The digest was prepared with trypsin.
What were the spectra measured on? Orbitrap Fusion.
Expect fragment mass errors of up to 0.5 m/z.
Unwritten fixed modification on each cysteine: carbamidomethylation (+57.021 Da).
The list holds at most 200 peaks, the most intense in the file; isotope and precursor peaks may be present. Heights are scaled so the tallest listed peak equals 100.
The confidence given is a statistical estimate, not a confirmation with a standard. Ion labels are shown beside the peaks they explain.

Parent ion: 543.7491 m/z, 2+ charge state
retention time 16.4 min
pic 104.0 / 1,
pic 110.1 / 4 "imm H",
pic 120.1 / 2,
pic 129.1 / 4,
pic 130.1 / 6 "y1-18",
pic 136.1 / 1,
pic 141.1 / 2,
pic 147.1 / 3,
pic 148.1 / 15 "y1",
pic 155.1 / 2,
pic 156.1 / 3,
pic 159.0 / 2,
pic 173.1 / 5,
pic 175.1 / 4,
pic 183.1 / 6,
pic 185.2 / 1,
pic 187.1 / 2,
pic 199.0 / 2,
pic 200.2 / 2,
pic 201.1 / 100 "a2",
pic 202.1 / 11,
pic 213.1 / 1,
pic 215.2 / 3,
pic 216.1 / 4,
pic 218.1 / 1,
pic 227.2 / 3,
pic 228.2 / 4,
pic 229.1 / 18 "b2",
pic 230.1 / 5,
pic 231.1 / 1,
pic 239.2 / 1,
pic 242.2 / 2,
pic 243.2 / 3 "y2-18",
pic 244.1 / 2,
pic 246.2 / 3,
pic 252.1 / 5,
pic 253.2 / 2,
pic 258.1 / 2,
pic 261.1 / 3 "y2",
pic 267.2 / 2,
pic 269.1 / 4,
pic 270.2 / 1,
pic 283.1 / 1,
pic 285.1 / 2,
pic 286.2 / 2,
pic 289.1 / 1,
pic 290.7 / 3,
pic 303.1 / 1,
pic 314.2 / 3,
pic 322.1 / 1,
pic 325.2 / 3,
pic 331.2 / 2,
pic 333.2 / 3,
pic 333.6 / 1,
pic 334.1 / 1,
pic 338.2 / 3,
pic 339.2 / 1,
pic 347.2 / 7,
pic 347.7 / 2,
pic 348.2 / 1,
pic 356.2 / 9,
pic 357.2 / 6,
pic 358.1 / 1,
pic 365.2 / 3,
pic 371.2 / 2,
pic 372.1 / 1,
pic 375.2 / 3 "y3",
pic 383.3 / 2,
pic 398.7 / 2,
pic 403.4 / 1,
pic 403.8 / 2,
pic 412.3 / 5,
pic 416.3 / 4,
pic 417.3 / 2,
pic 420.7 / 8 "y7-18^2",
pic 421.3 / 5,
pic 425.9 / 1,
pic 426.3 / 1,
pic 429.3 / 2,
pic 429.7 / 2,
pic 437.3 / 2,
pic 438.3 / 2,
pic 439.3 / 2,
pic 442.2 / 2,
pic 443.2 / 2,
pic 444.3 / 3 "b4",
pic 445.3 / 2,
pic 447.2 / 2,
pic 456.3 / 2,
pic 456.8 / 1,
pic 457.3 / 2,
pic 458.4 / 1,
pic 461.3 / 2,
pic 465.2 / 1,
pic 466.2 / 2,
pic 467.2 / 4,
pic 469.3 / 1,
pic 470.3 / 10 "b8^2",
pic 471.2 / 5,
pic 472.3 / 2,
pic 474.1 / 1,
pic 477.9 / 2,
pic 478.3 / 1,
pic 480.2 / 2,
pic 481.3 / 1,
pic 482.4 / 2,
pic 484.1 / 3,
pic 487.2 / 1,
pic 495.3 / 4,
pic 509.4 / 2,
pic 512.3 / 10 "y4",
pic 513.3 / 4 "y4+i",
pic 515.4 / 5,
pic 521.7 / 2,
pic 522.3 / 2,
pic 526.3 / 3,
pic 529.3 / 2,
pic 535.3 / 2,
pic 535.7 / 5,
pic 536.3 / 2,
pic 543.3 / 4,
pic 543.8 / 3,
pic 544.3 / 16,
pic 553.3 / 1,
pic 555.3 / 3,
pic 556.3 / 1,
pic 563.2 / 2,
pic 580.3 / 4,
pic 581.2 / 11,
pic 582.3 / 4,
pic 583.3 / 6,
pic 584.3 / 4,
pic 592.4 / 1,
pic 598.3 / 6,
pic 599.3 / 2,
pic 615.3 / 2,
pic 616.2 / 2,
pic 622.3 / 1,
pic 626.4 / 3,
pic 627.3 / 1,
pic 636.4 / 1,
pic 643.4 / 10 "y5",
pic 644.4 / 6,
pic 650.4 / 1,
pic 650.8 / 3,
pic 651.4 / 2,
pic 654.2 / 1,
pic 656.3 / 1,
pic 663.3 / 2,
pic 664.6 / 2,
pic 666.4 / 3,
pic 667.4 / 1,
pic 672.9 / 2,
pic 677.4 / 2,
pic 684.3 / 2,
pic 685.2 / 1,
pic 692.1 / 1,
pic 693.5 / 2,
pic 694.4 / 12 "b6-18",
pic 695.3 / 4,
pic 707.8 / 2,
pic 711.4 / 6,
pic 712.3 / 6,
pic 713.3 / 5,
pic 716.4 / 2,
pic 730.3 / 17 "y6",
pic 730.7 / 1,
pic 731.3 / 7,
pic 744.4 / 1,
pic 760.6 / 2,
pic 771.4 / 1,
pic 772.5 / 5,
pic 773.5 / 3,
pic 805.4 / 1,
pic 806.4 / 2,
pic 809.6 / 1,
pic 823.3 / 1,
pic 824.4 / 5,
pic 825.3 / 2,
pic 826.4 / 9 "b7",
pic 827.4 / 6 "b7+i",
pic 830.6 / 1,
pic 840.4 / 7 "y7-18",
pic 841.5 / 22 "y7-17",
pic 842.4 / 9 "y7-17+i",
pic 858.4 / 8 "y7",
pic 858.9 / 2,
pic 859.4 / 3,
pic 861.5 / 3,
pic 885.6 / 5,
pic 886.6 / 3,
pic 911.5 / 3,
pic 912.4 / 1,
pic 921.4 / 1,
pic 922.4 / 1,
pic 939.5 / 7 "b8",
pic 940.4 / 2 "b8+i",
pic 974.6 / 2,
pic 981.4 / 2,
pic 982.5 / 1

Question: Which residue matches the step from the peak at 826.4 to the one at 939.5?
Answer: Gap: 113.1 | Match: leucine or isoleucine (L/I) | Residue mass: 113.1

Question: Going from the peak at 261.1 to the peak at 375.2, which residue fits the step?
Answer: Gap of 114.1 observed, consistent with residue mass 114.0 for asparagine (N).

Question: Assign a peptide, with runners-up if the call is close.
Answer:
#1 DLQSMHNLE (confidence 99%)

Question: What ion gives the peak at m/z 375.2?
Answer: The peak at m/z 375.2 is assigned to y3, which represents the last 3 residues (NLE), charge 1+.